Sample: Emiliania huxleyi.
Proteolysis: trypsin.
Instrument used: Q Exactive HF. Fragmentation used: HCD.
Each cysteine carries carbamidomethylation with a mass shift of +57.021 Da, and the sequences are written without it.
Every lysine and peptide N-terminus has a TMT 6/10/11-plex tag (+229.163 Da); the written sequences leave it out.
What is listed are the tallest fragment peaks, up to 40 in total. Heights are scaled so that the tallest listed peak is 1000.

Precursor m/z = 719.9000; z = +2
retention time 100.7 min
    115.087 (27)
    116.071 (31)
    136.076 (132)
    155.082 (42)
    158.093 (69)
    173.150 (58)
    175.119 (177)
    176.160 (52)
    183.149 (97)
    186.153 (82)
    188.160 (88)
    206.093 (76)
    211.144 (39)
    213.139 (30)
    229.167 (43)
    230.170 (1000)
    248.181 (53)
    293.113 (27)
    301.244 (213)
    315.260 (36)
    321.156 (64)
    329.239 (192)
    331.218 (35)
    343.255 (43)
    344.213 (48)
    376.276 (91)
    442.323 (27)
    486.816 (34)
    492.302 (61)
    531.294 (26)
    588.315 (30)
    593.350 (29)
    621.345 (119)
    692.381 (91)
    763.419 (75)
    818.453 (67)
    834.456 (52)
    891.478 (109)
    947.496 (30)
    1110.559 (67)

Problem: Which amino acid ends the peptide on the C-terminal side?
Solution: R (arginine).

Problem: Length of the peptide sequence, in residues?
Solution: A total of 11 residues.

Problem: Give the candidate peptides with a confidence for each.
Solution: VYEAAAGPIYR, probability 0.99

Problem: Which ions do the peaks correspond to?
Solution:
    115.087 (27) none
    116.071 (31) none
    136.076 (132) Imm-Y
    155.082 (42) GP internal
    158.093 (69) y1-17
    173.150 (58) none
    175.119 (177) y1
    176.160 (52) none
    183.149 (97) PI-28 internal
    186.153 (82) none
    188.160 (88) none
    206.093 (76) none
    211.144 (39) PI internal
    213.139 (30) none
    229.167 (43) none
    230.170 (1000) whole tag
    248.181 (53) none
    293.113 (27) YE internal
    301.244 (213) a1
    315.260 (36) none
    321.156 (64) y2-17
    329.239 (192) b1
    331.218 (35) none
    343.255 (43) none
    344.213 (48) none
    376.276 (91) none
    442.323 (27) none
    486.816 (34) none
    492.302 (61) b2
    531.294 (26) y4-17
    588.315 (30) y5-17
    593.350 (29) a3
    621.345 (119) b3
    692.381 (91) b4
    763.419 (75) b5
    818.453 (67) y8
    834.456 (52) b6
    891.478 (109) b7
    947.496 (30) y9
    1110.559 (67) y10